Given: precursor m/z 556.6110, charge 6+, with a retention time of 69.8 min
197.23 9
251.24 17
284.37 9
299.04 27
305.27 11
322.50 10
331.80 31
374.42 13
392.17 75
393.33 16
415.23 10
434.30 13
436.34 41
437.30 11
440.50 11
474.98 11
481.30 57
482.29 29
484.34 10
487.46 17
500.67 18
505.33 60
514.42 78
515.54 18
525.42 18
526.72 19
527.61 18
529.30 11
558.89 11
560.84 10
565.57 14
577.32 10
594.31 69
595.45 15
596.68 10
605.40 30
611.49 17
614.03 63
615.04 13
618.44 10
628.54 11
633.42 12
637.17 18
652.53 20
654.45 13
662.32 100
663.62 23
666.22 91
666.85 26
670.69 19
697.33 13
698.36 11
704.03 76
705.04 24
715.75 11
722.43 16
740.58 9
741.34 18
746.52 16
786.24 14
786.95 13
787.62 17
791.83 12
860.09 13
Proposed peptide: HLDDLKGTFAQLSELHC(+57.02)DKLHVDPENFR (confidence 99%)
Modifications: carbamidomethylation on C17
Calculated mass: 3333.6201 Da
Mass error: +0.7 ppm
Explained intensity: 45%
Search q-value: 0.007
Precursor neutral mass: 3333.622 Da
Residues the ladder does not order: H1-L2, G7-F9, A10-Q11, S13-D23, P24-E25, N26-R28
What each peak is:
mz,ion
251.24,b2
331.80,y5++
436.34,y3
437.30,y3 13C
481.30,b4
514.42,b9++
594.31,b5
595.45,b5 13C
614.03,b11++
662.32,y5
666.22,y16+++
670.69,b12++
704.03,y17+++
722.43,b6

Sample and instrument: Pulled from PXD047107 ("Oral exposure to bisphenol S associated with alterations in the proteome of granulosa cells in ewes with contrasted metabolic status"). The sample was obtained from Ovis aries. Experimental condition: strain: Ile-de-France; material: granulosa cells from preovulatory follicles; fraction: gel band 2. Digestion: trypsin. The mass spectrometer used for acquisition was LTQ Orbitrap Velos. Expect fragment mass errors of up to 0.5 m/z.